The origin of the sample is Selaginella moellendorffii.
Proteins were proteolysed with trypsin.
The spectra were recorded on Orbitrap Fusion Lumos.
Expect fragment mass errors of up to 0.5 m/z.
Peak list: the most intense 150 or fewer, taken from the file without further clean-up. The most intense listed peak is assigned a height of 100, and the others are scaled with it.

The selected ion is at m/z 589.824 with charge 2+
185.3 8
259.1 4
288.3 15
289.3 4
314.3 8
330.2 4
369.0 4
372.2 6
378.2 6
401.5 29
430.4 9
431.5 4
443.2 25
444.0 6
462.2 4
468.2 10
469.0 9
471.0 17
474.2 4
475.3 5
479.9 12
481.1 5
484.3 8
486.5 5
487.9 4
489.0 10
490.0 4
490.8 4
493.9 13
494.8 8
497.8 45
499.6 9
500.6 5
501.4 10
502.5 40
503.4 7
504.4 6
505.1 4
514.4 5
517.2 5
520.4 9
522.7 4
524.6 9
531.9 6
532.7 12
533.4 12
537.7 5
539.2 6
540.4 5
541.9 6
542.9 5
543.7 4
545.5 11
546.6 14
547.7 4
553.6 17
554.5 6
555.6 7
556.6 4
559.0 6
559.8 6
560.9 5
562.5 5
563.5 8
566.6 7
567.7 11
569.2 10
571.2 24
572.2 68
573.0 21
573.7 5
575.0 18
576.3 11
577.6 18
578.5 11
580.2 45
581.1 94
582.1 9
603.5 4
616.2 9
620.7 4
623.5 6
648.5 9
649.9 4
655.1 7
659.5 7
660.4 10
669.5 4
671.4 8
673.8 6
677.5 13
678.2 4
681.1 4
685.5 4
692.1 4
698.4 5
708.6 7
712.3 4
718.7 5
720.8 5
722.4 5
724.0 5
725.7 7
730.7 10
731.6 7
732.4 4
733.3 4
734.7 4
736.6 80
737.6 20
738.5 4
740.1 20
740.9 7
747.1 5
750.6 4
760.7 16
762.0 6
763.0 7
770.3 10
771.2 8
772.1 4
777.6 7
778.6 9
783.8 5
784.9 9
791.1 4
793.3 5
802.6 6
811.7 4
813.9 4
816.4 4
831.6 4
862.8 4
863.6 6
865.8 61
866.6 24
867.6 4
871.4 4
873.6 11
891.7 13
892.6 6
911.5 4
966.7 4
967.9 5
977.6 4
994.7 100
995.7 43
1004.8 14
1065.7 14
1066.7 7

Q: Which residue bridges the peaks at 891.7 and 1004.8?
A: A gap of 113.1 fits leucine or isoleucine (L/I), residue mass 113.1.

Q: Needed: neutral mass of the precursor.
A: Result 1177.633 Da; calc: (m/z − 1.00728) × 2.

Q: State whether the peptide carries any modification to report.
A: No.

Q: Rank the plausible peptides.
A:
1. LAEEFSTLLR (99%)

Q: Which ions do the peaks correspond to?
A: 288.3 y2 +LR | 401.5 y3 +L | 502.5 y4 +T | 736.6 y6 +FS | 865.8 y7 +E | 994.7 y8 +E | 497.8 y8(2+) | 1065.7 y9 +A | 185.3 b2 +LA | 314.3 b3 +E | 443.2 b4 +E | 677.5 b6 +FS | 778.6 b7 +T | 891.7 b8 +L | 1004.8 b9 +L | 977.6 y8-NH3 | 659.5 b6-H2O | 873.6 b8-H2O | 581.1 prec-H2O(2+) | 503.4 y4 13C | 737.6 y6 13C | 866.6 y7 13C | 892.6 b8 13C | 995.7 y8 13C | 1066.7 y9 13C

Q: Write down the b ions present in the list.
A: b2, b3, b4, b6, b7, b8 and b9.

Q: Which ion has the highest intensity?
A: m/z 994.7: y8, the last 8 residues (EEFSTLLR), charge 1+.

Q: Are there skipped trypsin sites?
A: None were missed.

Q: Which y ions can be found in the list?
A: y2, y3, y4, y6, y7, y8 and y9.